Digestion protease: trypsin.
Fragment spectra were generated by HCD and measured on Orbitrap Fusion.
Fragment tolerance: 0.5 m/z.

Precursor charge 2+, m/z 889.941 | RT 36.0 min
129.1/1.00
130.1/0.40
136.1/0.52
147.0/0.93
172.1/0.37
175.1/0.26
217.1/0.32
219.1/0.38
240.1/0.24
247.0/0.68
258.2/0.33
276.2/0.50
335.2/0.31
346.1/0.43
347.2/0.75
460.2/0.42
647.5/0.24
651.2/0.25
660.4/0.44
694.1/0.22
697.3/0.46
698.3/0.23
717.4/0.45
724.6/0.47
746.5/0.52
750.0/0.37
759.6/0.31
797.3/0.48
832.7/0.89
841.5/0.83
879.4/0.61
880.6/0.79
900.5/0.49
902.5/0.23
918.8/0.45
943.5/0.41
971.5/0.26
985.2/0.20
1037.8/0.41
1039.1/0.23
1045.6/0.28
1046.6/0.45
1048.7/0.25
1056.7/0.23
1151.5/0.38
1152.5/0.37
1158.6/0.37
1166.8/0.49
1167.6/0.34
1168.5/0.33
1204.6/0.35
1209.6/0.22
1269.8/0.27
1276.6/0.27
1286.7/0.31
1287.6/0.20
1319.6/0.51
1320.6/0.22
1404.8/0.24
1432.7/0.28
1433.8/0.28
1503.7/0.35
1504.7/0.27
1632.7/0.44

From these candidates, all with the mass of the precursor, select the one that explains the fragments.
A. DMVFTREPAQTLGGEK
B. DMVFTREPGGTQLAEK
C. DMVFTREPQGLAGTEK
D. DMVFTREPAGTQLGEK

B, that is, DMVFTREPGGTQLAEK. Compare the matched b and y ions: 14 for A, 18 for B, 13 for C and 13 for D.

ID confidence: high
Assignments: 129.1 [y1-H2O]; 147.0 [y1]; 219.1 [a2]; 247.0 [b2]; 276.2 [y2]; 346.1 [b3]; 347.2 [y3]; 460.2 [y4]; 651.2 [b12-H2O 2+]; 660.4 [b12 2+]; 717.4 [y13 2+]; 746.5 [y7]; 832.7 [y15 2+]; 879.4 [b7]; 880.6 [precursor-H2O 2+]; 900.5 [y9]; 1286.7 [y12]; 1287.6 [y12 iso1]; 1319.6 [b12]; 1320.6 [b12 iso1]; 1432.7 [b13]; 1503.7 [b14]; 1504.7 [b14 iso1]; 1632.7 [b15]